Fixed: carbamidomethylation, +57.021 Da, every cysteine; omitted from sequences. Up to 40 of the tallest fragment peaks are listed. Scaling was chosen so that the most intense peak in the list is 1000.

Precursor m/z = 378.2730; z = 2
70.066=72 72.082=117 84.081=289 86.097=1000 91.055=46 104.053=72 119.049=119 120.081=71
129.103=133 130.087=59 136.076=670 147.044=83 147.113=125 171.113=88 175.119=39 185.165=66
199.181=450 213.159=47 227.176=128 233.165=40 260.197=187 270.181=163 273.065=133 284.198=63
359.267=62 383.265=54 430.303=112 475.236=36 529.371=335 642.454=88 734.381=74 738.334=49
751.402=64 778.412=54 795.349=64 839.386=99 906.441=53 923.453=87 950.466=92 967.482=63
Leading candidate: LLVAVLK
Conf.: 0.98
PTMs: none
Molecular formula: C37H70N8O8
Error: -0.3 ppm
Bonds covered: 6 of 6
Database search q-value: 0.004
From protein: HECT-type E3 ubiquitin transferase (SMACR_06263, A0A8S8ZDN5)
Protein positions: 123-129
Precursor neutral mass: 754.531 Da
Fragment assignments: 72.08 imm V, 84.08 imm K-NH3, 86.10 imm L/I, 129.10 y1-H2O, 130.09 y1-NH3, 147.11 y1, 171.11 internal-VA, 185.17 internal-LV-CO, 199.18 a2, 213.16 internal-LV, 227.18 b2, 260.20 y2, 270.18 internal-VAV, 284.20 internal-LVA, 359.27 y3, 383.27 internal-LVAV, 430.30 y4, 529.37 y5, 642.45 y6

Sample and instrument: The sample under study is from Sordaria macrospora. The sample: material: mycelium; medium: Sordaria Westergaard's medium with 50 nM biotin and 40 mg/L arginine; time: 4 days growth; treatment: biotin boost 10 µM, 30 min; extract: biotin affinity purification (Strep-Tactin). The peptides result from digestion with trypsin. Data were collected on Q Exactive HF. The peak lists were processed by MaxQuant, which moves fragments of known charge to their 1+ m/z.